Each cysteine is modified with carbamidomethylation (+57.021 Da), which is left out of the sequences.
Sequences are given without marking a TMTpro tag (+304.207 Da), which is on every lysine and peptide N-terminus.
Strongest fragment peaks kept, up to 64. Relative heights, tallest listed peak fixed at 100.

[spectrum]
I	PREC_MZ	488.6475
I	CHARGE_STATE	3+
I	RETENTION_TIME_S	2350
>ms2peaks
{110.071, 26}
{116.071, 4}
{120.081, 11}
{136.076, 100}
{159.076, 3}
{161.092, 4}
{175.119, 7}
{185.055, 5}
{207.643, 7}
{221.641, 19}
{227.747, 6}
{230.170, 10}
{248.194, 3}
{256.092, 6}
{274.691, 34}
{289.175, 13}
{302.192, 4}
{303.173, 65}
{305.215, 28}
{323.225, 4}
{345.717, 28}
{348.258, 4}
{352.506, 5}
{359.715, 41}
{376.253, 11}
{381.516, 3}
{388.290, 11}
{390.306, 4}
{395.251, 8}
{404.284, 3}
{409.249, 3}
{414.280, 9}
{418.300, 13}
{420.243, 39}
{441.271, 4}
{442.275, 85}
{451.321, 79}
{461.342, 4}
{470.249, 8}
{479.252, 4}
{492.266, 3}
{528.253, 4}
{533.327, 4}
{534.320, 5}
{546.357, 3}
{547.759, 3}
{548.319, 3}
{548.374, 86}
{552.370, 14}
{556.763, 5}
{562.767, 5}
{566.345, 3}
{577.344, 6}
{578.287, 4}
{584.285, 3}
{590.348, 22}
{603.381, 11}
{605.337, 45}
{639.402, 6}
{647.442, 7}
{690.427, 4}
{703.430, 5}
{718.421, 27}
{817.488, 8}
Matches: {"HYLVVPK": "95%"}
Mods: only the fixed ones; Elemental formula: C58[13C]14H116N12[15N]4O15; Calculated monoisotopic mass: 1462.9157 Da; Precursor mass error: +3.4 ppm; Cleavages seen: 6 of 6; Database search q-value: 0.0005; From protein: Adenosine 5'-monophosphoramidase HINT3 (HINT3, Q9NQE9); Protein positions: 84-90; Protein's organism: Homo sapiens; Neutral mass: 1462.921 Da; Specificity: one end was not made by the enzyme; Order not shown by the fragments: none
What each peak is:
immonium H: 110.071
immonium Y: 136.076
b1 2+: 221.641
y2 2+: 274.691
b2 2+: 303.173
whole tag: 305.215
b3 2+: 359.715
b4 2+: 409.249
a1: 414.280
b1: 442.275
y1: 451.321
y2: 548.374
a2: 577.344
b2: 605.337
y3: 647.442
a3: 690.427
b3: 718.421
b4: 817.488

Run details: The sample was sourced from Homo sapiens. The sample: material: cells. Digestion was done with trypsin. The fragmentation method was HCD.